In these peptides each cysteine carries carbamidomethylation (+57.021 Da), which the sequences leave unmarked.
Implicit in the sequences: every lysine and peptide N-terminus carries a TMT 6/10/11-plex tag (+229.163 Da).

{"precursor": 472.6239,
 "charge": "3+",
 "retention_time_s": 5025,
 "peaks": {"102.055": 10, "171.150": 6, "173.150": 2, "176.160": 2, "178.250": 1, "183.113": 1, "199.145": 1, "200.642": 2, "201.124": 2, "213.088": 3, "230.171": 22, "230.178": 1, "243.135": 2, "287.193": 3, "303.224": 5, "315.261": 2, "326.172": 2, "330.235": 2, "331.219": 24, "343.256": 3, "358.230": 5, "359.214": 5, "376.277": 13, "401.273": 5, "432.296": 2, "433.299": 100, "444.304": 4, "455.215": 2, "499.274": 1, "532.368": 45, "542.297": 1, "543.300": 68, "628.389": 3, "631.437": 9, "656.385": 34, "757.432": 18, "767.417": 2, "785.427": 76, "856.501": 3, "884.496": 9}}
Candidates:
1. TPDLEVVGK: 0.99
Modifications: only the fixed ones; Formula: C58[13C]8H112N12[15N]2O19; Calculated monoisotopic mass: 1414.8437 Da; Matched intensity: 91%; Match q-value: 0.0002; Protein match: Alanine--tRNA ligase (alaS, Q24UT2); Protein positions: 70-78; Measured neutral mass: 1414.850 Da
Fragment annotation: 102.055: immonium E; 171.150: int(VV-CO); 199.145: int(VV); 213.088: int(PD); 230.171: cleaved tag; 243.135: int(LE); 303.224: a1; 326.172: int(PDL); 331.219: b1; 376.277: y1; 433.299: y2; 455.215: int(PDLE); 532.368: y3; 543.300: b3; 628.389: a4; 631.437: y4; 656.385: b4; 757.432: a5; 767.417: b5-H2O; 785.427: b5; 856.501: a6; 884.496: b6

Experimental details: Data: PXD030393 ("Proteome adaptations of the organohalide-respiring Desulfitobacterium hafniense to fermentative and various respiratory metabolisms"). The sample was taken from Desulfitobacterium hafniense DCB-2. Experimental condition: strain: DCB-2; material: cells; extract: OFF-Gel peptide fraction; fraction: 02. Digested with trypsin. Which instrument and fragmentation? Orbitrap Fusion Lumos and HCD.